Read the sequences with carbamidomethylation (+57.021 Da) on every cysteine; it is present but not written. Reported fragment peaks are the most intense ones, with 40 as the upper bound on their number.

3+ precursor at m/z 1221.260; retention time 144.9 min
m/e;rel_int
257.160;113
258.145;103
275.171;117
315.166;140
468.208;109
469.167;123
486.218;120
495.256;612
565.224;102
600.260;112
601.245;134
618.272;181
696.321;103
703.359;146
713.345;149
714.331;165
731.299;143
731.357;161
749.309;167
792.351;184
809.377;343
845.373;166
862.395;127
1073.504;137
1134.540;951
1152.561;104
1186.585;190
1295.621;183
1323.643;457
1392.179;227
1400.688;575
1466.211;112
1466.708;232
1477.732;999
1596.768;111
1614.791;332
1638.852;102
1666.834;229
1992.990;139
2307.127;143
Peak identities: 275.171: y2 | 495.256: y4 | 809.377: y7 | 1134.540: y10 | 1477.732: y13 | 1614.791: y14 | 1295.621: y22++ | 1400.688: y24++ | 1466.211: y25++ | 315.166: b3 | 618.272: b6 | 731.357: b7 | 862.395: b8 | 257.160: y2-H2O | 258.145: y2-NH3 | 792.351: y7-NH3 | 1596.768: y14-H2O | 1392.179: y24-NH3++ | 600.260: b6-H2O | 601.245: b6-NH3 | 713.345: b7-H2O | 714.331: b7-NH3 | 845.373: b8-NH3 | 703.359: a7 | 1466.708: y25++ isotope
Assignment: LNSSSELMPITWNEFANIHPFVPLDQADGYQK
Estimated confidence: 0.90
Modified residues: none
Elemental formula: C166H245N41O51S
Backbone bonds with an ion: 11 of 31
Organism: Sparus aurata
Measured neutral mass: 3660.758 Da
Order not fixed by the main ion series: L1-S3, S4-E6, P9-I10, T11-I18, P20-V22, P23-D25, Q26-D28, G29-Y30, Q31-K32

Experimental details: The sample originates from Sparus aurata. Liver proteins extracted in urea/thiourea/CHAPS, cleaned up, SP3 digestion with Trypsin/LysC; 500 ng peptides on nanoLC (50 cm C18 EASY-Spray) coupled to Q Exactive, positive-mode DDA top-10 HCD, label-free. Sample conditions: material: liver; trial: net handling; time: 45 days. For digestion, trypsin was used. Instrument of acquisition: Q Exactive.